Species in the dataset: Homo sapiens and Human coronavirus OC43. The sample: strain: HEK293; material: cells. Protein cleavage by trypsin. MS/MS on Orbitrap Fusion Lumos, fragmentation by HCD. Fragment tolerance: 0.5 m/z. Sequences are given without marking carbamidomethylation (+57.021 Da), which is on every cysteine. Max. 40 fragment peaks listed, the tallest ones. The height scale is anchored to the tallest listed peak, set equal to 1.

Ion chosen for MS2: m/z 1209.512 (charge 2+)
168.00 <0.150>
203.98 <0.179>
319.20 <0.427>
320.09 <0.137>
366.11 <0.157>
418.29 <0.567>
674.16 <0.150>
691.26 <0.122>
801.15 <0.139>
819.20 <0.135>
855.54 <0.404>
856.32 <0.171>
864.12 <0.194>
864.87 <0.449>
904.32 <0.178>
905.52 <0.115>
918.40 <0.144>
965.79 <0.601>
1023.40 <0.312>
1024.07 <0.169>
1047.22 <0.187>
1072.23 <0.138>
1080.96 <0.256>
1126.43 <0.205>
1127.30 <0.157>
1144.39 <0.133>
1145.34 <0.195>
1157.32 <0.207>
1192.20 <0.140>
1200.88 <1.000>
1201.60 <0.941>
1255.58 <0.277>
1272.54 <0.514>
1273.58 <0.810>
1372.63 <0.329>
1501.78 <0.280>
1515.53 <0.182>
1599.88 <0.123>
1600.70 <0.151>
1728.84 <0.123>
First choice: EEDDSDQVEVPRDQENDVGDK 99%
Modifications: none | Elemental formula: C95H148N28O46 | Monoisotopic mass: 2417.0102 Da | Intensity explained: 56% | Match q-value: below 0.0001 | From protein: G patch domain-containing protein 1 (GPATCH1, Q9BRR8) | Residues: 574-594 | Observed mass: 2417.009 Da
Ions assigned: {"p-H2O++": 1200.88, "y17++": 965.79, "y4": 418.29, "y11": 1272.54, "y15++": 864.87, "y3": 319.20, "y15-H2O++": 855.54, "y18++": 1023.40, "y11-NH3": 1255.58, "y19++": 1080.96, "y20++": 1145.34, "b9": 1047.22, "y8": 904.32, "y14 isotope": 1600.70, "b6-NH3": 674.16, "b8": 918.40, "b7-H2O": 801.15, "b7": 819.20, "y14": 1599.88, "b6": 691.26}